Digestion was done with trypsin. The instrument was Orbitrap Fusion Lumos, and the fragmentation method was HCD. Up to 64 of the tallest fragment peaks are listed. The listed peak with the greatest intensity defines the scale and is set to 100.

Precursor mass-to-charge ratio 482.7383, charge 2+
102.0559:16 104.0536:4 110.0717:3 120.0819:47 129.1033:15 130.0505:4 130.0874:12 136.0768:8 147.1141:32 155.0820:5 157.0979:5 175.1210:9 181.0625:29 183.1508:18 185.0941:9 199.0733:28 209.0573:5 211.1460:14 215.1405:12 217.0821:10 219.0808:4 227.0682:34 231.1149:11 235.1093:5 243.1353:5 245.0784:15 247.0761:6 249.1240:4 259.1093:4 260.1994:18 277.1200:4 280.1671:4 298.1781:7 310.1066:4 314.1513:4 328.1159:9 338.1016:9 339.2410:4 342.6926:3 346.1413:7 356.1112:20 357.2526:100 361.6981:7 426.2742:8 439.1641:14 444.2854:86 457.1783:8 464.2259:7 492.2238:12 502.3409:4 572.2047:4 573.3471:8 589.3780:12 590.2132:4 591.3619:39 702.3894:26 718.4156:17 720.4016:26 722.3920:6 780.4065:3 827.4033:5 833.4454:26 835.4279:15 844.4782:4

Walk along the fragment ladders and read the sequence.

The precursor has m/z 482.7383 and charge 2+, which gives a neutral mass of 963.462 Da.

From a start of water plus a proton (19.018), the y ions read from the C-terminal end:
y1 147.1141: +128.0963 = K
y2 260.1994: +113.0853 = L/I
y3 357.2526: +97.0532 = P
y4 444.2854: +87.0328 = S
y6 720.4016: +276.1162 = a gap, perhaps E + F
y7 835.4279: +115.0263 = D
Delta mass, final y ion to intact peptide (MH+): 129.04 = E

That gives ED[276.1162 Da]SPLK; these steps do not settle the rest. Leu and Ile weigh the same, so both are written L.

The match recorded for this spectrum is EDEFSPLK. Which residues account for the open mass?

276.1162: EF, 276.111 by calculation
Whole peptide: calculated 963.455 Da, measured 963.462.

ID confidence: 99%
Ions assigned: 102.0559 -> a1 | 120.0819 -> immonium F | 129.1033 -> y1-H2O | 130.0874 -> y1-NH3 | 147.1141 -> y1 | 157.0979 -> internal SP-CO | 183.1508 -> internal PL-CO | 185.0941 -> internal SP | 211.1460 -> internal PL | 217.0821 -> a2 | 227.0682 -> b2-H2O | 235.1093 -> internal FS | 245.0784 -> b2 | 249.1240 -> internal EF-CO | 259.1093 -> internal EF-H2O | 260.1994 -> y2 | 277.1200 -> internal EF | 280.1671 -> internal SPL-H2O | 298.1781 -> internal SPL | 339.2410 -> y3-H2O | 356.1112 -> b3-H2O | 357.2526 -> y3 | 426.2742 -> y4-H2O | 444.2854 -> y4 | 573.3471 -> y5-H2O | 590.2132 -> b5-H2O | 702.3894 -> y6-H2O | 720.4016 -> y6 | 835.4279 -> y7